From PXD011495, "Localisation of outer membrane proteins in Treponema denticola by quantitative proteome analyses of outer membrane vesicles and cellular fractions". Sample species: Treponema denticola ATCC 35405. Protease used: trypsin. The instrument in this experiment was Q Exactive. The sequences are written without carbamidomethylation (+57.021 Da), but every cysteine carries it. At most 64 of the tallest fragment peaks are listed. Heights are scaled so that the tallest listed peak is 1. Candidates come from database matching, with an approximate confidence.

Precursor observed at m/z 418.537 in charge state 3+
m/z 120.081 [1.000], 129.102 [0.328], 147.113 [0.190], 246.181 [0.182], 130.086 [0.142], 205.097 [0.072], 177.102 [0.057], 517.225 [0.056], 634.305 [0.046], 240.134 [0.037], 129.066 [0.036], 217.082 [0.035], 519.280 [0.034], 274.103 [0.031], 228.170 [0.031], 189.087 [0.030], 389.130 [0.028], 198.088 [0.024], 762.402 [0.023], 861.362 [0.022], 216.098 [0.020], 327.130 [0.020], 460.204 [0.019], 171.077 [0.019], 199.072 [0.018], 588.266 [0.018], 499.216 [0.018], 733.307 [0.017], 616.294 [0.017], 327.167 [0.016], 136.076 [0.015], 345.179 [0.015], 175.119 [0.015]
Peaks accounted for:
- 120.081: imm(F)
- 129.066: GA internal
- 129.102: y(1)-18
- 130.086: y(1)-17
- 147.113: y(1)
- 177.102: a(2)
- 189.087: SE-28 internal
- 198.088: GAS-18 internal
- 199.072: SE-18 internal
- 205.097: b(2)
- 216.098: GAS internal
- 217.082: SE internal
- 228.170: y(2)-18
- 246.181: y(2)
- 274.103: DTG internal
- 327.167: SEK-18 internal
- 345.179: SEK internal
- 389.130: DTGD internal
- 460.204: SEKD internal
- 519.280: y(5)
- 616.294: y(6)-18
- 634.305: y(6)
- 762.402: y(7)
Sequence: FGASEKDTGDVK
Chance of being right: 0.99
Modified residues: none | Monoisotopic mass: 1252.5935 Da | Stretches of unproven order: F1-G2, A3-E5, T8-D10